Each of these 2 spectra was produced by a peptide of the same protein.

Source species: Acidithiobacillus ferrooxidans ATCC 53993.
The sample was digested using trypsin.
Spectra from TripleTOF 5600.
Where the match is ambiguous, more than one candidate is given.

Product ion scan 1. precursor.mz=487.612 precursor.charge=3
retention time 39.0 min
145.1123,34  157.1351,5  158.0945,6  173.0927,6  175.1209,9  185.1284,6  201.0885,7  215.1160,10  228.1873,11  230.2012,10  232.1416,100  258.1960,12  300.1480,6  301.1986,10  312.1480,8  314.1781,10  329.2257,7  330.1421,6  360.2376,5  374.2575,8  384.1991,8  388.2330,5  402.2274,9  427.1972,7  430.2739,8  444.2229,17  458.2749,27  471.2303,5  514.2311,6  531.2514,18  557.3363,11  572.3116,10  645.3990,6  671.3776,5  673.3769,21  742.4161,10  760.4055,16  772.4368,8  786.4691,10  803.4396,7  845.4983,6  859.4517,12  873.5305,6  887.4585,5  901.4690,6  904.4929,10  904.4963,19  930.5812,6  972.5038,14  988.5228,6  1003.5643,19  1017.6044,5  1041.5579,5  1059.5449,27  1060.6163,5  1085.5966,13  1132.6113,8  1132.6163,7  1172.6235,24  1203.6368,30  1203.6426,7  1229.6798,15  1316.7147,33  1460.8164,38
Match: (itraq4)-IAEVTK(itraq4)SPDGR
Assignment confidence: 99%
Annotation:
145.1123,34(n/a)  157.1351,5(n/a)  158.0945,6(y1-NH3)  173.0927,6(int. AE-CO)  175.1209,9(y1)  185.1284,6(n/a)  201.0885,7(int. AE)  215.1160,10(y2-NH3)  228.1873,11(n/a)  230.2012,10(a1)  232.1416,100(y2)  258.1960,12(b1)  300.1480,6(n/a)  301.1986,10(n/a)  312.1480,8(n/a)  314.1781,10(n/a)  329.2257,7(b2)  330.1421,6(y3-NH3)  360.2376,5(int. K(itraq4)S)  374.2575,8(n/a)  384.1991,8(n/a)  388.2330,5(n/a)  402.2274,9(y6²⁺)  427.1972,7(y4-NH3)  430.2739,8(a3)  444.2229,17(y4)  458.2749,27(b3)  471.2303,5(n/a)  514.2311,6(y5-NH3)  531.2514,18(y5)  557.3363,11(b4)  572.3116,10(int. K(itraq4)SPD)  645.3990,6(n/a)  671.3776,5(n/a)  673.3769,21(n/a)  742.4161,10(n/a)  760.4055,16(n/a)  772.4368,8(n/a)  786.4691,10(n/a)  803.4396,7(y6)  845.4983,6(n/a)  859.4517,12(n/a)  873.5305,6(n/a)  887.4585,5(y7-NH3)  901.4690,6(n/a)  904.4929,10(n/a)  904.4963,19(y7)  930.5812,6(b6)  972.5038,14(n/a)  988.5228,6(n/a)  1003.5643,19(y8)  1017.6044,5(b7)  1041.5579,5(n/a)  1059.5449,27(n/a)  1060.6163,5(n/a)  1085.5966,13(n/a)  1132.6113,8(y9)  1132.6163,7(n/a)  1172.6235,24(n/a)  1203.6368,30(n/a)  1203.6426,7(y10)  1229.6798,15(b9)  1316.7147,33(n/a)  1460.8164,38(n/a)

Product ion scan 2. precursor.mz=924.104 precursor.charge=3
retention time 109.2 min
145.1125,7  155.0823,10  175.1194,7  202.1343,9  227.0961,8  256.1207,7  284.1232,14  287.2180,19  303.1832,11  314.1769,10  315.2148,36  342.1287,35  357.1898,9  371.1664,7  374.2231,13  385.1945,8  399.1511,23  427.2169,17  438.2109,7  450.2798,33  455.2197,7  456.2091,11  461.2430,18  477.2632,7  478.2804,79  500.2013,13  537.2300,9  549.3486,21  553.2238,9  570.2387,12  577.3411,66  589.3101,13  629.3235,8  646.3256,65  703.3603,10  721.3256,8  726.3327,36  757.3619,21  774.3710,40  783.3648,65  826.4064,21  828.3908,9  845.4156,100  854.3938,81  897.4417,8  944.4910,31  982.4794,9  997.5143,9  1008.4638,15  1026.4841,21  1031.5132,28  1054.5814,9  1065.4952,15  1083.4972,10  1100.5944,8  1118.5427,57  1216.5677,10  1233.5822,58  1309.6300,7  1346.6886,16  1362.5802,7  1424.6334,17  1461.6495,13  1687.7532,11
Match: (itraq4)-GIYVC(mmts)GAATGPEDIDSSVAQGQSAGAR
Assignment confidence: 99%
Annotation:
145.1125,7(n/a)  155.0823,10(int. GP)  175.1194,7(y1)  202.1343,9(b1)  227.0961,8(n/a)  256.1207,7(n/a)  284.1232,14(int. GPE)  287.2180,19(a2)  303.1832,11(y3)  314.1769,10(n/a)  315.2148,36(b2)  342.1287,35(int. PED)  357.1898,9(y4-NH3)  371.1664,7(n/a)  374.2231,13(n/a)  385.1945,8(n/a)  399.1511,23(int. GPED)  427.2169,17(n/a)  438.2109,7(n/a)  450.2798,33(a3)  455.2197,7(n/a)  456.2091,11(n/a)  461.2430,18(y5)  477.2632,7(n/a)  478.2804,79(b3)  500.2013,13(n/a)  537.2300,9(n/a)  549.3486,21(a4)  553.2238,9(n/a)  570.2387,12(int. PEDID)  577.3411,66(b4)  589.3101,13(y6)  629.3235,8(n/a)  646.3256,65(y7)  703.3603,10(n/a)  721.3256,8(n/a)  726.3327,36(b5)  757.3619,21(y8-NH3)  774.3710,40(y8)  783.3648,65(b6)  826.4064,21(a7)  828.3908,9(y9-NH3)  845.4156,100(y9)  854.3938,81(b7)  897.4417,8(n/a)  944.4910,31(y10)  982.4794,9(n/a)  997.5143,9(n/a)  1008.4638,15(b9-H2O)  1026.4841,21(b9)  1031.5132,28(y11)  1054.5814,9(n/a)  1065.4952,15(b10-H2O)  1083.4972,10(b10)  1100.5944,8(n/a)  1118.5427,57(y12)  1216.5677,10(y13-NH3)  1233.5822,58(y13)  1309.6300,7(n/a)  1346.6886,16(y14)  1362.5802,7(n/a)  1424.6334,17(b13)  1461.6495,13(n/a)  1687.7532,11(n/a)

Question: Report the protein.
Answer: CoB--CoM heterodisulfide reductase iron-sulfur subunit A family protein (DN052_09120, A0A2W1KMS7).

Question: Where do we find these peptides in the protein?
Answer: IAEVTKSPDGR (236-246), GIYVCGAATGPEDIDSSVAQGQSAGAR (312-338).

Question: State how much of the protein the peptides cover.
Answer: Covered residues: 38/351 (11%).